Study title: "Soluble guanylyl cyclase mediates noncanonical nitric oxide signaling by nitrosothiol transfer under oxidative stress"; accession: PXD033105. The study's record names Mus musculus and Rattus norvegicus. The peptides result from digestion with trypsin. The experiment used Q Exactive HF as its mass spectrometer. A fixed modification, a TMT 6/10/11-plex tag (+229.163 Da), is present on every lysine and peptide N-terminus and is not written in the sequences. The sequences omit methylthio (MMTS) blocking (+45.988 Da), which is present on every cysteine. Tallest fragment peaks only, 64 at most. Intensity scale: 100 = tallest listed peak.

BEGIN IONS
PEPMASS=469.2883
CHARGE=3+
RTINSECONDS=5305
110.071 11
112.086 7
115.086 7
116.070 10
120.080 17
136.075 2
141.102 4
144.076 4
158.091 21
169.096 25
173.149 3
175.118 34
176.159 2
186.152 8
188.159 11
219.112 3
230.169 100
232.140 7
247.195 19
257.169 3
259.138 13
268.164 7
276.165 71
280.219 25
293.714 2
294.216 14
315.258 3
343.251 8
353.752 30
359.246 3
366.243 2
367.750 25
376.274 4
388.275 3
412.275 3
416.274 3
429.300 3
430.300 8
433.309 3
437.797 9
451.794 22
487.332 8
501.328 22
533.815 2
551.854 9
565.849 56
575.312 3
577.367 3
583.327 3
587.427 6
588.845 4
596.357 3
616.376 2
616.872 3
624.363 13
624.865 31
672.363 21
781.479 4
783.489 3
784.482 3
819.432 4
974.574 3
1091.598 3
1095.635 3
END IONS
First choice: KFPAVETR (prob. 0.99)
Formula: C59[13C]8H110N14[15N]2O16; Calculated monoisotopic mass: 1404.8495 Da; Precursor error: -4.6 ppm; Cleavages seen: 7 of 7; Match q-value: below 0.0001; Measured neutral mass: 1404.843 Da
Fragment assignments:
mz,ion
175.12,y1
276.17,y2
575.31,y5
672.36,y6
819.43,y7
587.43,b1
294.22,b1^2
367.75,b2^2
416.27,b3^2
451.79,b4^2
501.33,b5^2
565.85,b6^2
616.38,b7^2
158.09,y1-NH3
259.14,y2-NH3
141.10,int PA-CO
169.10,int PA
268.16,int PAV
112.09,immonium R-NH3
120.08,immonium F
230.17,whole tag
616.87,b7^2 M+1